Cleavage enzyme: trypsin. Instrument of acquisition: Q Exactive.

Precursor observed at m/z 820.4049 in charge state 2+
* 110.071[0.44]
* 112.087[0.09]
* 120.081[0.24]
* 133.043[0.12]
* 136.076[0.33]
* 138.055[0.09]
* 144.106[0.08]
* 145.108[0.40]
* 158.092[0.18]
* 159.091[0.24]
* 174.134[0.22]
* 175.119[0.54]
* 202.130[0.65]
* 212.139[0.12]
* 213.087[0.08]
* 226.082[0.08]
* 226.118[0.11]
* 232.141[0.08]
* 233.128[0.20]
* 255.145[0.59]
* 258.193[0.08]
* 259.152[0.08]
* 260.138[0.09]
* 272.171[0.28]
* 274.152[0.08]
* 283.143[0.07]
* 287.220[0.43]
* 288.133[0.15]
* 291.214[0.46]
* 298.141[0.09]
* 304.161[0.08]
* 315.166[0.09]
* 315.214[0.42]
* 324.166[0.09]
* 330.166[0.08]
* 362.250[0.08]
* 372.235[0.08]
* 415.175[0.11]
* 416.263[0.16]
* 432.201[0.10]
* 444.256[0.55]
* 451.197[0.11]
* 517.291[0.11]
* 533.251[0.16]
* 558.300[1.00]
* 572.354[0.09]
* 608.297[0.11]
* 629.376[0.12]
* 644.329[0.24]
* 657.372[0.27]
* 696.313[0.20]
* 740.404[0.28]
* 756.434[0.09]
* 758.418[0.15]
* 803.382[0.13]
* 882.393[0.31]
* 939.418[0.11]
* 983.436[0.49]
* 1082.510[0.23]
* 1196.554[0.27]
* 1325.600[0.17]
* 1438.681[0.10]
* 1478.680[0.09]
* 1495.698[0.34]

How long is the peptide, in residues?
Number of residues: 12.

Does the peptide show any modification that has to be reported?
Yes, specifically an iTRAQ 4-plex tag on the N-terminus and carbamidomethylation on C10.

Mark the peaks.
175.119 → y1 +R
272.171 → y2 +P
432.201 → y3 +C[Carbamidomethyl]
533.251 → y4 +T
696.313 → y5 +Y
882.393 → y6 +W
983.436 → y7 +T
1082.510 → y8 +V
1196.554 → y9 +N
1325.600 → y10 +E
1438.681 → y11 +L
202.130 → b1 +[iTRAQ4plex]-G
315.214 → b2 +L
444.256 → b3 +E
558.300 → b4 +N
657.372 → b5 +V
758.418 → b6 +T
158.092 → y1-NH3
255.145 → y2-NH3
415.175 → y3-NH3
740.404 → b6-H2O
174.134 → a1
287.220 → a2
416.263 → a3
629.376 → a5
260.138 → int TW-CO
288.133 → int TW
315.166 → int NVT
451.197 → int TWY
112.087 → imm. R-NH3
133.043 → imm. C(cam)
136.076 → imm. Y
159.091 → imm. W
145.108 → cleaved tag

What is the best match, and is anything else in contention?
1. [iTRAQ4plex]-GLENVTWYTC[Carbamidomethyl]PR | 0.99

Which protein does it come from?
E3 ubiquitin-protein ligase RNF213 (Rnf213, E9Q555), residues 4442 to 4453.

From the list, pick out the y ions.
y1, y2, y3, y4, y5, y6, y7, y8, y9, y10 and y11.